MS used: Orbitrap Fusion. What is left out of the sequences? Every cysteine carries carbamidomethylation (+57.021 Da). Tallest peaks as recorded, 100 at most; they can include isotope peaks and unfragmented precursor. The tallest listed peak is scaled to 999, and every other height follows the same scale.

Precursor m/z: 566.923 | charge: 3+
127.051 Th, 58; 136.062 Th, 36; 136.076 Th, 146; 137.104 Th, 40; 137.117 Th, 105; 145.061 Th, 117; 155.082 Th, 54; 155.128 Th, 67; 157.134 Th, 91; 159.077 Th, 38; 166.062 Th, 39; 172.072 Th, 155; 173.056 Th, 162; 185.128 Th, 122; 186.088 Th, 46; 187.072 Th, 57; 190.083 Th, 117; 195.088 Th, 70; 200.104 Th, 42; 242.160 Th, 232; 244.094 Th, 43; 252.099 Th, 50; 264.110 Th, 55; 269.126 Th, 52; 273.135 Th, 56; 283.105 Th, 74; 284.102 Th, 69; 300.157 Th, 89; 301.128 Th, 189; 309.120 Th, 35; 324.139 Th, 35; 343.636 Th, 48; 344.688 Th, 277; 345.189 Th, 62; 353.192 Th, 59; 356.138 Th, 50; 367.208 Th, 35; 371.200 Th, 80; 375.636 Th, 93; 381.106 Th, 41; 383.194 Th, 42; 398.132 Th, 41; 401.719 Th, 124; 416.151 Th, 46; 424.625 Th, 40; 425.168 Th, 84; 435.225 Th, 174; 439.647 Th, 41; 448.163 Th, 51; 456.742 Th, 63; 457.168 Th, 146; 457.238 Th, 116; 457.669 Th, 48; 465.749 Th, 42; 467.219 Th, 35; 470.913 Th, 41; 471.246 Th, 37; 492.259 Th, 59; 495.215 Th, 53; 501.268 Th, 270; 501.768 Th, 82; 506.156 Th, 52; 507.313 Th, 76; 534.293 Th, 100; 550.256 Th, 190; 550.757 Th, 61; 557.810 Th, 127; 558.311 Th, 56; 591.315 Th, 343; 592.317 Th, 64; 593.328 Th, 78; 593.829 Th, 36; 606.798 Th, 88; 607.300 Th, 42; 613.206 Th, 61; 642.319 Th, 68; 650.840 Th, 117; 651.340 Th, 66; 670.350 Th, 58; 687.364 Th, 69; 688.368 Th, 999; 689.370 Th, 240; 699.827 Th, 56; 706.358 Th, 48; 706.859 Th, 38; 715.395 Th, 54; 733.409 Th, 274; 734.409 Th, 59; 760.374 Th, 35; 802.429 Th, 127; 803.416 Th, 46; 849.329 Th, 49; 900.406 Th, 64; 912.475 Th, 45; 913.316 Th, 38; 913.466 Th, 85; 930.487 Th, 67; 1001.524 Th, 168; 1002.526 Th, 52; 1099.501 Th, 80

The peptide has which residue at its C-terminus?
The residue is lysine (K).

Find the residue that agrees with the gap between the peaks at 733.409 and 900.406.
Gap: 166.997 | Match: serine (S) with phosphorylation | Residue mass: 166.998

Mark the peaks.
mz,ion
137.12,y1-H2O
145.06,a2
155.13,y1
173.06,b2
242.16,y2
283.11,b3-H2O
300.16,int. DAI
353.19,y3-H2O
367.21,y6^2
371.20,y3
398.13,b4-H2O
401.72,y7-H3PO4^2
465.75,y8-H3PO4^2
492.26,int. PEK[Label:13C(6)15N(2)]E
501.27,y9-H3PO4^2
501.77,y9-H3PO4^2 iso1
507.31,y4
550.26,y9^2
550.76,y9^2 iso1
557.81,y10-H3PO4^2
558.31,y10-H3PO4^2 iso1
593.33,y11-H3PO4^2
593.83,y11-H3PO4^2 iso1
606.80,y10^2
607.30,y10^2 iso1
642.32,y11^2
650.84,y12-H3PO4^2
651.34,y12-H3PO4^2 iso1
699.83,y12^2
715.40,y6-H2O
733.41,y6
734.41,y6 iso1
802.43,y7-H3PO4
900.41,y7
930.49,y8-H3PO4
1001.52,y9-H3PO4
1002.53,y9-H3PO4 iso1
1099.50,y9

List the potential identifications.
DGQDAIAQS[Phospho]PEK[Label:13C(6)15N(2)]ESK[Label:13C(6)15N(2)]
How sure: confident, 99%